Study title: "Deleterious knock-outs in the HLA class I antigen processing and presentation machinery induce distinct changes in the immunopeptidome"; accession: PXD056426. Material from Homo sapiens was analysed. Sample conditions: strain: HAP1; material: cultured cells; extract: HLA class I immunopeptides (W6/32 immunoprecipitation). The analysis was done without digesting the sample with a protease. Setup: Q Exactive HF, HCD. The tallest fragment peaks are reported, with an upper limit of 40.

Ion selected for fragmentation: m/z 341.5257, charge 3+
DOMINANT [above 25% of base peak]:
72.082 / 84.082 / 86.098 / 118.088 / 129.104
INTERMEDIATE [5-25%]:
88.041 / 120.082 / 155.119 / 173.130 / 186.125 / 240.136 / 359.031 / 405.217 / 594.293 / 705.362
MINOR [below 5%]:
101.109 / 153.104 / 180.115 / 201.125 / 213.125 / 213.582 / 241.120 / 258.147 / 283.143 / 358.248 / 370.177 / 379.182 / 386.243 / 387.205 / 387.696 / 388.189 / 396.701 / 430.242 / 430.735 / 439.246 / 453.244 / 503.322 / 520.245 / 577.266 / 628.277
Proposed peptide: KEFDGKSLV [99%]
Share of listed intensity explained: 79%
Cleavages seen: 7 of 8
Measured neutral mass: 1021.555 Da
Fragment matches: immonium V 72.082 | immonium K-17 84.082 | immonium L/I 86.098 | immonium D 88.041 | a1 101.109 | y1 118.088 | immonium F 120.082 | internal-SL-28 173.130 | internal-GK 186.125 | internal-SL 201.125 | b2-18 240.136 | b2-17 241.120 | b2 258.147 | internal-GKSL 386.243 | b3-18 387.205 | b7-18(2+) 387.696 | b3-17 388.189 | b7(2+) 396.701 | b3 405.217 | b8(2+) 453.244 | y5 503.322 | b4 520.245 | b5 577.266 | b6 705.362